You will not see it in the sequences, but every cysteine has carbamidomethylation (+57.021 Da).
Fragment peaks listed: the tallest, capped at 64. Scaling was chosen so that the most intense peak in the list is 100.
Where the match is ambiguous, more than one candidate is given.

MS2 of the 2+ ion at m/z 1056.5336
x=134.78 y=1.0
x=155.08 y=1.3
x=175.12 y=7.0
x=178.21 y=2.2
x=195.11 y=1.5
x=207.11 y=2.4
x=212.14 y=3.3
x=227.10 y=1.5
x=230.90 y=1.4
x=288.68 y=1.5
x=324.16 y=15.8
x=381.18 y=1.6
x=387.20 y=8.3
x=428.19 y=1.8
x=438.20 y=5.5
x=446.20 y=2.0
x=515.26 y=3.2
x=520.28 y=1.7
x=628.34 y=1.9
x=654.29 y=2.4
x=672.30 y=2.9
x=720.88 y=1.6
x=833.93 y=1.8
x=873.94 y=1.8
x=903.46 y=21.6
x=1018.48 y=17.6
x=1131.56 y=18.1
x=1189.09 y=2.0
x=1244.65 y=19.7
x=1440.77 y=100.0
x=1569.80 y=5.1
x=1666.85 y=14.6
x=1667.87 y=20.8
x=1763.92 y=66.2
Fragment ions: 175.12 [y1 +R]; 387.20 [y3 +PD]; 515.26 [y4 +Q]; 628.34 [y5 +I]; 903.46 [y8 +TSS]; 1018.48 [y9 +D]; 1131.56 [y10 +L]; 1244.65 [y11 +L]; 1440.77 [y13 +PV]; 720.88 [y13^2]; 1569.80 [y14 +E]; 1666.85 [y15 +P]; 833.93 [y15^2]; 1763.92 [y16 +P]; 446.20 [b5]; 672.30 [b7 +PE]; 873.94 [y16-NH3^2]; 428.19 [b5-H2O]; 654.29 [b7-H2O]; 207.11 [a2]; 155.08 [internal-GP]; 195.11 [internal-PP]; 227.10 [internal-PE]; 324.16 [internal-PPE]; 381.18 [internal-GPPE]; 520.28 [internal-PPEPV]
What it could be:
#1 SFGGPPEPVLLDTSSIQPDR: firm, 99%
Modifications: none
Chemical formula: C93H146N24O32
Theoretical neutral mass: 2111.0535 Da
Precursor error: -0.4 ppm
Backbone bonds with an ion: 12 of 19
Order taken from the database: S1-G4, P8-V9, T13-S15, P18-D19

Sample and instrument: The study covers Spodoptera frugiperda and Trichoplusia ni. Conditions of this sample: strain: High Five; material: cells; extract: tryptic peptides, high pH reversed-phase prefractionated; method: MaxQuant Andromeda peak list, HCD FTMS. Protease used: trypsin. Multiply charged fragments may be listed at their singly charged m/z, since the data were charge-deconvoluted.